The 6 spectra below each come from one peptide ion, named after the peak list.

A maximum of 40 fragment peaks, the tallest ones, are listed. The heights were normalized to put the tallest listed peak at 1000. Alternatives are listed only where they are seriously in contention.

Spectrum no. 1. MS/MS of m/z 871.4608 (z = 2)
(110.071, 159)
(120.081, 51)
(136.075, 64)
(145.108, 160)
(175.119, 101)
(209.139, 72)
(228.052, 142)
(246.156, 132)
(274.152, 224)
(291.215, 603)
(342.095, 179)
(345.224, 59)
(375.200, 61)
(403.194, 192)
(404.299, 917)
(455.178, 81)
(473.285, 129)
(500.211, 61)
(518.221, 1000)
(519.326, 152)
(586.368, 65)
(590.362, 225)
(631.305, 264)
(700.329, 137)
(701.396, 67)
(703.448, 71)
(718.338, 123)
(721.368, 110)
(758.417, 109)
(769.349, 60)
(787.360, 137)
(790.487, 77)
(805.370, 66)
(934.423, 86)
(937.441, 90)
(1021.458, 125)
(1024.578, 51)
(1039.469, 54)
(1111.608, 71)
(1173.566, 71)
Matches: {"[+144.1021]-EEDLSSFSIADLK[+144.1021]": "confident"}
Precursor error: +2.6 ppm
From protein: Leukotriene A-4 hydrolase (Lta4h, P24527)
Position in protein: 481-493
Protein's organism: Mus musculus
Fragment matches:
120.081,immonium F
145.108,cleaved tag
246.156,a(1)
274.152,b(1)
291.215,y(1)
375.200,a(2)
403.194,b(2)
404.299,y(2)
500.211,b(3)-H2O
518.221,b(3)
519.326,y(3)
590.362,y(4)
631.305,b(4)
700.329,b(5)-H2O
703.448,y(5)
718.338,b(5)
787.360,b(6)-H2O
790.487,y(6)
805.370,b(6)
934.423,b(7)-H2O
1021.458,b(8)-H2O
1024.578,y(8)
1039.469,b(8)
1111.608,y(9)

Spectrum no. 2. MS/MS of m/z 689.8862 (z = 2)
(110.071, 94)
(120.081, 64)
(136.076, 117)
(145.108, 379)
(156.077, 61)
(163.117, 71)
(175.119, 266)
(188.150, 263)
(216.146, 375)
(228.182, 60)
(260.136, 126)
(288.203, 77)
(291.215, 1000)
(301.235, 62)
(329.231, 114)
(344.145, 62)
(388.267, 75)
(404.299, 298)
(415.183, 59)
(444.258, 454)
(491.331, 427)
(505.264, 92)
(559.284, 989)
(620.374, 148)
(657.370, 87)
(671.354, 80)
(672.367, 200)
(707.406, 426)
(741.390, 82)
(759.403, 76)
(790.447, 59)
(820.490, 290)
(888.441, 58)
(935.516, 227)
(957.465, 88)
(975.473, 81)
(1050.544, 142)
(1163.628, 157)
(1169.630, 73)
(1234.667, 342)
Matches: {"[+144.1021]-ALDDISESIK[+144.1021]": "confident"}
Precursor error: -1.2 ppm
From protein: Oligoribonuclease, mitochondrial (Rexo2, Q9D8S4)
Position in protein: 196-205
Protein's organism: Mus musculus
Fragment matches:
145.108,cleaved tag
188.150,a(1)
216.146,b(1)
291.215,y(1)
301.235,a(2)
329.231,b(2)
344.145,int LDD
404.299,y(2)
444.258,b(3)
491.331,y(3)
559.284,b(4)
620.374,y(4)
672.367,b(5)
707.406,y(5)
741.390,b(6)-H2O
759.403,b(6)
820.490,y(6)
888.441,b(7)
935.516,y(7)
957.465,b(8)-H2O
975.473,b(8)
1050.544,y(8)
1163.628,y(9)

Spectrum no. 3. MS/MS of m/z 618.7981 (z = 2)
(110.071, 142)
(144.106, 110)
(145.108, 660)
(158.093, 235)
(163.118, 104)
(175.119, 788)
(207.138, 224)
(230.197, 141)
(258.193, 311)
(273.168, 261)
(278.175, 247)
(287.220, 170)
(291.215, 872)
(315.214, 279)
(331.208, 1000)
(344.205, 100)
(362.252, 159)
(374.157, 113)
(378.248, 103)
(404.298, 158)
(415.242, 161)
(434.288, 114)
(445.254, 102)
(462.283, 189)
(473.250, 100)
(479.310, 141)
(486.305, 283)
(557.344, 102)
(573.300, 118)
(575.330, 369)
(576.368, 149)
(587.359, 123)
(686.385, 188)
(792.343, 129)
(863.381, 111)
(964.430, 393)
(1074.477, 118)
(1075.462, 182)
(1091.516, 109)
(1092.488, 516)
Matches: {"[+144.1021]-QTAC[+57.0215]WDGVR": "confident"}
Precursor error: -1.8 ppm
From protein: Thymocyte nuclear protein 1 (Thyn1, Q91YJ3)
Position in protein: 87-95
Protein's organism: Mus musculus
Fragment matches:
145.108,cleaved tag
158.093,y(1)-NH3
175.119,y(1)
273.168,b(1)
331.208,y(3)
445.254,b(3)
792.343,y(6)
863.381,y(7)
964.430,y(8)

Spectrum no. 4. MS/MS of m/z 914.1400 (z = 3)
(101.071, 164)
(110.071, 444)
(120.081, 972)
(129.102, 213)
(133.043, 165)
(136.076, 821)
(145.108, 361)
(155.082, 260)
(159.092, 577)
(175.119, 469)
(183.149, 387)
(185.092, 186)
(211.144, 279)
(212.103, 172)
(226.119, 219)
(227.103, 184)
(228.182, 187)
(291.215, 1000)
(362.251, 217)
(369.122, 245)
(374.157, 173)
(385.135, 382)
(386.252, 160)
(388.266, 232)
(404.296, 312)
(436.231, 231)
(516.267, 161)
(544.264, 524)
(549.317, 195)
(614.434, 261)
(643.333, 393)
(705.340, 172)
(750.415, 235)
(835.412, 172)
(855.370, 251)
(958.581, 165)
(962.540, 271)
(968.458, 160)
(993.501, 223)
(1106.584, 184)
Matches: {"[+144.1021]-FDHVPLATPNGDILIQDLSFEVR": "probable"}
Precursor error: -13.6 ppm
From protein: ATP-binding cassette sub-family D member 3 (Abcd3, P55096)
Position in protein: 442-464
Protein's organism: Mus musculus
Fragment matches:
101.071,immonium Q
110.071,immonium H
120.081,immonium F
145.108,cleaved tag
175.119,y(1)
516.267,a(3)
544.264,b(3)
643.333,b(4)
750.415,y(6)
993.501,y(8)
1106.584,y(9)

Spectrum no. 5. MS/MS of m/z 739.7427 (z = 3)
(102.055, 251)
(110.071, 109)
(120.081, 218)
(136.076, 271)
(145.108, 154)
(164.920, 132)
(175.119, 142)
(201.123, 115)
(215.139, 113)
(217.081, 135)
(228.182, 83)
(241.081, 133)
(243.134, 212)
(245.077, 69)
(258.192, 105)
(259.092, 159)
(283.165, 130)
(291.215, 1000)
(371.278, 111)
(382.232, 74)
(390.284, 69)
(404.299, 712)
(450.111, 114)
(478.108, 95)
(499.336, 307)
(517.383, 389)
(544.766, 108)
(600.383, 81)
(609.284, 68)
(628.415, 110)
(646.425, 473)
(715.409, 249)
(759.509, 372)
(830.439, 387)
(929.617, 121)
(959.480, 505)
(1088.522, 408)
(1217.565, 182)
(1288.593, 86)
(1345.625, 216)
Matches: {"[+144.1021]-LLQTDDEEEAGLLELLK[+144.1021]": "confident"}
Precursor error: +1.4 ppm
From protein: Exportin-2 (Cse1l, Q9ERK4)
Position in protein: 252-268
Protein's organism: Mus musculus
Fragment matches:
102.055,immonium E
145.108,cleaved tag
215.139,int LE-CO
217.081,int TD
241.081,int EE-H2O
243.134,int LE
245.077,int DE
258.192,b(1)
259.092,int EE
291.215,y(1)
371.278,b(2)
404.299,y(2)
499.336,b(3)
517.383,y(3)
600.383,b(4)
628.415,y(4)-H2O
646.425,y(4)
715.409,b(5)
759.509,y(5)
830.439,b(6)
929.617,y(7)
959.480,b(7)
1088.522,b(8)
1217.565,b(9)
1288.593,b(10)
1345.625,b(11)

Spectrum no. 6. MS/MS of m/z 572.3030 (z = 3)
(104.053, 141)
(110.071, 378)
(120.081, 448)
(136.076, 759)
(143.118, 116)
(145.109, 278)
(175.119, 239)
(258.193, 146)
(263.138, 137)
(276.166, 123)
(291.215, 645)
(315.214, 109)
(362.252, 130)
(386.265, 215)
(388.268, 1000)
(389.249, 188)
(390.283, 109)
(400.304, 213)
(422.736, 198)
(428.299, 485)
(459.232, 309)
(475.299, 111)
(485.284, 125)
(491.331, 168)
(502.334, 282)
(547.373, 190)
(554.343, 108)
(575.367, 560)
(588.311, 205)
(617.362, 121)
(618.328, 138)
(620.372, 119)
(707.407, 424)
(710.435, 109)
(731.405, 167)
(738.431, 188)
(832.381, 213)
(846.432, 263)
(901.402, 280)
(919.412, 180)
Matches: {"[+144.1021]-IGLFYMDNDLITR": "confident"}
Precursor error: -0.6 ppm
From protein: 26S proteasome non-ATPase regulatory subunit 6 (Psmd6, Q99JI4)
Position in protein: 147-159
Protein's organism: Mus musculus
Fragment matches:
104.053,immonium M
120.081,immonium F
136.076,immonium Y
145.109,cleaved tag
175.119,y(1)
258.193,b(1)
276.166,y(2)
315.214,b(2)
389.249,y(3)
400.304,a(3)
428.299,b(3)
502.334,y(4)
547.373,a(4)
575.367,b(4)
617.362,y(5)
710.435,a(5)
731.405,y(6)
738.431,b(5)
846.432,y(7)

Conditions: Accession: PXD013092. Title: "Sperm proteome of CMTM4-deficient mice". Sample origin: Mus musculus. Peptides were generated by digestion with trypsin. The mass spectrometer used for acquisition was Q Exactive.